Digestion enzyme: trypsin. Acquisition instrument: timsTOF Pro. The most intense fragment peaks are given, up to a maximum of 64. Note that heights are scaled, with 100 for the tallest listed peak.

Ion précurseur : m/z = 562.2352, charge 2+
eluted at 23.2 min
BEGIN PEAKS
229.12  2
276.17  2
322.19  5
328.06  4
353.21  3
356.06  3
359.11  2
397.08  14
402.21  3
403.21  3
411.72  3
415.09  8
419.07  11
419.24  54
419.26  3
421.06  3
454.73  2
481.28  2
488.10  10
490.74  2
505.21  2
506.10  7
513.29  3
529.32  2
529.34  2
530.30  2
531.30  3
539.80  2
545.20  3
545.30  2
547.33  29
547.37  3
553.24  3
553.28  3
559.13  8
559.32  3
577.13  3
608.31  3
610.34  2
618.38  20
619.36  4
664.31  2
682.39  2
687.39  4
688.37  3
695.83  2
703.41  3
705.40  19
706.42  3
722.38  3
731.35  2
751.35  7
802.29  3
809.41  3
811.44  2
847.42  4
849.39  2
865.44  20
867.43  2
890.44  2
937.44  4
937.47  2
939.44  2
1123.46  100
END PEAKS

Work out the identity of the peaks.
y2 (322.19), y3 (419.24), y4 (547.33), y5 (618.38), y6 (705.40), y6^2 (353.21), y7 (865.44), y8^2 (490.74), b3 (419.07), b4 (506.10), b5 (577.13), b7 (802.29), y3-17 (402.21), y4-18 (529.32), y4-17 (530.30), y6-18 (687.39), y6-17 (688.37), y7-18 (847.42), b4-18 (488.10), b5-18 (559.13), p-18^2 (553.24), p (1123.46)

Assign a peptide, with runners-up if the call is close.
1. C[Pyro-carbamidomethyl]DC[Carbamidomethyl]SAKPFR (prob. 90%)

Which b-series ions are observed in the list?
b3, b4, b5 and b7.

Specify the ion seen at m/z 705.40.
m/z 705.40 is identified as y6, representing the last 6 residues (SAKPFR), charge 1+.